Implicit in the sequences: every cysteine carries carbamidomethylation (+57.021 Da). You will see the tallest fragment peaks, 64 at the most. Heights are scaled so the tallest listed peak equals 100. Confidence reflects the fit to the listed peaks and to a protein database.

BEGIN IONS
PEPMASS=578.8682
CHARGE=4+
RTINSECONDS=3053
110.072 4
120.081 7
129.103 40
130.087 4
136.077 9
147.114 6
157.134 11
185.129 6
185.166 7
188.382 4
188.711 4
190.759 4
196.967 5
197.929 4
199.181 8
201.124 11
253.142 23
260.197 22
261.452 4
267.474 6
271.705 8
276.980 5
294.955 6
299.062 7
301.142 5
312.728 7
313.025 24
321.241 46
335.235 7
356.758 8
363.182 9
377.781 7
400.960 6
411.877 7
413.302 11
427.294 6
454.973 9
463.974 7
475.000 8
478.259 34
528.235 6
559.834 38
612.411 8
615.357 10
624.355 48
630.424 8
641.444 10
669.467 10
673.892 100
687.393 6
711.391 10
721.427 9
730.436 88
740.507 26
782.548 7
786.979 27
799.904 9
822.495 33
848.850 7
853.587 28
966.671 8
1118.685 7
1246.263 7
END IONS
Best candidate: KIKSLVALLVETQMKKLEIK
Confidence: probable, 90%
Modifications: none; Chemical formula: C106H194N26O28S; Theoretical neutral mass: 2311.4277 Da; Error: +6.9 ppm; Cleavages seen: 9 of 19; Neutral mass: 2311.444 Da; Order not fixed by the main ion series: K1-V6, T12-K15, K16-E18
Fragment assignments:
147.114,y1
260.197,y2
630.424,y5
559.834,y9++
624.355,y10++
673.892,y11++
730.436,y12++
786.979,y13++
822.495,y14++
669.467,b6
335.235,b6++
740.507,b7
853.587,b8
427.294,b8++
966.671,b9
129.103,y1-H2O
130.087,y1-NH3
612.411,y5-H2O
615.357,y10-H2O++
721.427,y12-H2O++
157.134,internal AL-CO
185.129,internal AL
201.124,internal SL

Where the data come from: The biological source of the sample is Homo sapiens. Proteolysis: trypsin. Peptide fragmentation: HCD.